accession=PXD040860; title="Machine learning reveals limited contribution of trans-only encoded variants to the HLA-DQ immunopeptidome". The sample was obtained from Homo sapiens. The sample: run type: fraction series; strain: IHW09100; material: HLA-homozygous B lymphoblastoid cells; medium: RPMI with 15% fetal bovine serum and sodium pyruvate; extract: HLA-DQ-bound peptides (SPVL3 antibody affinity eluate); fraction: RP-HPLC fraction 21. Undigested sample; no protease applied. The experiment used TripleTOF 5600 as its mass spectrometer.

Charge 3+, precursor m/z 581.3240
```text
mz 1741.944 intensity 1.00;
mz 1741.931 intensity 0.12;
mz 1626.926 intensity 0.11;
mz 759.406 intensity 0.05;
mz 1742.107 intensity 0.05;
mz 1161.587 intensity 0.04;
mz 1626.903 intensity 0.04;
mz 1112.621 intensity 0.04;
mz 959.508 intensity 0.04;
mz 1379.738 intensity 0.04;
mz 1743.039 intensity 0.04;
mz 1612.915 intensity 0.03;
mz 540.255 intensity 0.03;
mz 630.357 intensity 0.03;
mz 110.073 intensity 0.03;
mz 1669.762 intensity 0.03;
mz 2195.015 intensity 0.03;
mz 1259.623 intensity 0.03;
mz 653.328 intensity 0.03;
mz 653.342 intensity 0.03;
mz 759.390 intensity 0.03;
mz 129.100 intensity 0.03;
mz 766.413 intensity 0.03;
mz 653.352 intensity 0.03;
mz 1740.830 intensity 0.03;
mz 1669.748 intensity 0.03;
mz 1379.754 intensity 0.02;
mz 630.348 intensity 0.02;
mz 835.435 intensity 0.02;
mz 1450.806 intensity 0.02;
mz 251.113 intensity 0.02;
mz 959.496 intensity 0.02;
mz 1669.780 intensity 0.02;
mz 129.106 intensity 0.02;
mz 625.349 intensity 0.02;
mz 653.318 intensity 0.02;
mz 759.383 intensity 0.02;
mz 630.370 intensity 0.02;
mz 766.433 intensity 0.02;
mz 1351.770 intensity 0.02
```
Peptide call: DRERILSLEQRVVE, probability 0.90
Formula: C73H128N24O25
Bond coverage: 4 of 13
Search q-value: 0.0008
From protein: TNF receptor-associated factor 1 (TRAF1, Q13077)
Location: 225-238
Species: Homo sapiens
Observed mass: 1740.950 Da
Order not shown by the fragments: R2-L6, S7-L8, Q10-E14
Explained peaks:
```text
mz 1741.944 intensity 1.00 "parent";
mz 1741.931 intensity 0.12 "unknown";
mz 1626.926 intensity 0.11 "y13";
mz 759.406 intensity 0.05 "y6";
mz 1742.107 intensity 0.05 "unknown";
mz 1161.587 intensity 0.04 "unknown";
mz 1626.903 intensity 0.04 "unknown";
mz 1112.621 intensity 0.04 "b9";
mz 959.508 intensity 0.04 "y8";
mz 1379.738 intensity 0.04 "b11-NH3";
mz 1743.039 intensity 0.04 "unknown";
mz 1612.915 intensity 0.03 "unknown";
mz 540.255 intensity 0.03 "b4-NH3";
mz 630.357 intensity 0.03 "y5";
mz 110.073 intensity 0.03 "unknown";
mz 1669.762 intensity 0.03 "unknown";
mz 2195.015 intensity 0.03 "unknown";
mz 1259.623 intensity 0.03 "unknown";
mz 653.328 intensity 0.03 "unknown";
mz 653.342 intensity 0.03 "b5-NH3";
mz 759.390 intensity 0.03 "unknown";
mz 129.100 intensity 0.03 "unknown";
mz 766.413 intensity 0.03 "b6-NH3";
mz 653.352 intensity 0.03 "unknown";
mz 1740.830 intensity 0.03 "unknown";
mz 1669.748 intensity 0.03 "unknown";
mz 1379.754 intensity 0.02 "unknown";
mz 630.348 intensity 0.02 "unknown";
mz 835.435 intensity 0.02 "unknown";
mz 1450.806 intensity 0.02 "unknown";
mz 251.113 intensity 0.02 "unknown";
mz 959.496 intensity 0.02 "unknown";
mz 1669.780 intensity 0.02 "unknown";
mz 129.106 intensity 0.02 "unknown";
mz 625.349 intensity 0.02 "unknown";
mz 653.318 intensity 0.02 "unknown";
mz 759.383 intensity 0.02 "unknown";
mz 630.370 intensity 0.02 "unknown";
mz 766.433 intensity 0.02 "unknown";
mz 1351.770 intensity 0.02 "unknown"
```